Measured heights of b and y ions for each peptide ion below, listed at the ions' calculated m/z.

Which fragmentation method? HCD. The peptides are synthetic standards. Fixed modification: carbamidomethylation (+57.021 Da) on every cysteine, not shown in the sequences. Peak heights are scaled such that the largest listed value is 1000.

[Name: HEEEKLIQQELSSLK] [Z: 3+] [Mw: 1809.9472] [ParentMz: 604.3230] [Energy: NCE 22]
m/z, Int., annotation
147.113, 64, y(1)
267.109, 402, b(2)
396.151, 68, b(3)
434.261, 77, y(4)
440.232, 191, b(7)++
466.756, 102, y(8)++
504.261, 80, b(8)++
523.298, 72, y(9)++
547.345, 80, y(5)
568.291, 71, b(9)++
632.812, 94, b(10)++
653.289, 84, b(5)
676.388, 84, y(6)
689.354, 76, b(11)++
708.409, 83, y(12)++
772.930, 687, y(13)++
776.386, 233, b(13)++
804.446, 240, y(7)
832.928, 118, b(14)++
837.451, 1000, y(14)++
932.505, 320, y(8)
1045.589, 92, y(9)

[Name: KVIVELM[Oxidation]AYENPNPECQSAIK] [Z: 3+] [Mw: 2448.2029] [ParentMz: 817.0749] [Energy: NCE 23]
m/z, Int., annotation
147.113, 86, y(1)
228.171, 17, b(2)
260.197, 34, y(2)
331.234, 24, y(3)
341.255, 65, b(3)
415.246, 57, b(7)++
418.266, 34, y(4)
440.323, 85, b(4)
450.765, 51, b(8)++
466.729, 421, y(8)++
523.750, 19, y(9)++
532.296, 42, b(9)++
546.325, 24, y(5)
569.366, 70, b(5)
572.277, 895, y(10)++
596.818, 68, b(10)++
629.298, 134, y(11)++
653.839, 113, b(11)++
682.450, 78, b(6)
702.366, 31, b(12)++
706.355, 76, y(6)
759.387, 74, b(13)++
775.351, 16, y(13)++
829.485, 85, b(7)
835.398, 38, y(7)
884.387, 11, y(15)++
900.522, 199, b(8)
932.451, 1000, y(8)
1005.451, 8, y(17)++
1016.479, 9, b(17)++
1046.494, 99, y(9)
1063.586, 108, b(9)
1095.514, 17, b(19)++
1143.546, 300, y(10)
1152.056, 12, b(20)++
1192.628, 196, b(10)
1257.589, 69, y(11)
1306.671, 423, b(11)
1386.632, 31, y(12)
1517.767, 64, b(13)
1549.695, 9, y(13)

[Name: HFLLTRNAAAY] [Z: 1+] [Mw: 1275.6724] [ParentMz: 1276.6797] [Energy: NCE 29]
m/z, Int., annotation
285.135, 324, b(2)
398.219, 343, b(3)
511.303, 422, b(4)
612.350, 180, b(5)
665.337, 213, y(6)
766.384, 221, y(7)
768.452, 729, b(6)
879.468, 126, y(8)
882.494, 432, b(7)
953.532, 202, b(8)
992.552, 128, y(9)
1024.569, 178, b(9)
1095.606, 1000, b(10)
1139.621, 100, y(10)

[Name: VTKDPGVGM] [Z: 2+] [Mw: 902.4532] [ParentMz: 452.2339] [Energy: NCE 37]
m/z, Int., annotation
150.058, 1000, y(1)
201.123, 183, b(2)
207.080, 698, y(2)
299.663, 30, b(6)++
306.148, 59, y(3)
329.218, 24, b(3)
363.170, 30, y(4)
444.245, 268, b(4)
460.222, 813, y(5)
575.249, 100, y(6)
598.320, 412, b(6)
697.388, 80, b(7)
703.344, 173, y(7)
754.409, 21, b(8)
804.392, 136, y(8)